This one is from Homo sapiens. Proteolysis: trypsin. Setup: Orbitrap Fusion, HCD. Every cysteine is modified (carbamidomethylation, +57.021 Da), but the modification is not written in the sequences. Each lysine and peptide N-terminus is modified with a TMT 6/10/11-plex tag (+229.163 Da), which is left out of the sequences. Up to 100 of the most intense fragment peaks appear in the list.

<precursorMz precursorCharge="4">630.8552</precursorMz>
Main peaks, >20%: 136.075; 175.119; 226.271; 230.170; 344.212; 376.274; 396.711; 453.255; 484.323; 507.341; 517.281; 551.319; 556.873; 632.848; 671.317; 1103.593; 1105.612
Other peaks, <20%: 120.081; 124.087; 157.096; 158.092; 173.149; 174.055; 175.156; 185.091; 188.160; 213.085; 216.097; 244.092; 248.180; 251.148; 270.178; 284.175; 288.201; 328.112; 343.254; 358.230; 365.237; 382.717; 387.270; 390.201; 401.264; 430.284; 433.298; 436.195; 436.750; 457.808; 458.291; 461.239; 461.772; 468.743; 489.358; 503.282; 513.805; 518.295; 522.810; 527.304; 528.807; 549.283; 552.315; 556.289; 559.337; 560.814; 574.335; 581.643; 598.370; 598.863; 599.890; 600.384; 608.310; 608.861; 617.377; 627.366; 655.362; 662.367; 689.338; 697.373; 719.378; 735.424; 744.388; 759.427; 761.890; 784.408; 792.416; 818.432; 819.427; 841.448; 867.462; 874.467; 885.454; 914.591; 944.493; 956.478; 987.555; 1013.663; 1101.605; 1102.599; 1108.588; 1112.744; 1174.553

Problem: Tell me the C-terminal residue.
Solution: R = arginine.

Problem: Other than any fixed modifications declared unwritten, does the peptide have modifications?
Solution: Nope.

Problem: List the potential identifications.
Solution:
#1 KVDLVVHPSMDQNDPLVR | 0.99

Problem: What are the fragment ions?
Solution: 175.119 is y1, 387.270 is y3, 484.323 is y4, 841.448 is y7, 956.478 is y8, 1174.553 is y10, 401.264 is b3 2+, 457.808 is b4 2+, 1013.663 is b5, 507.341 is b5 2+, 1112.744 is b6, 556.873 is b6 2+, 158.092 is y1-NH3, 230.170 is intact tag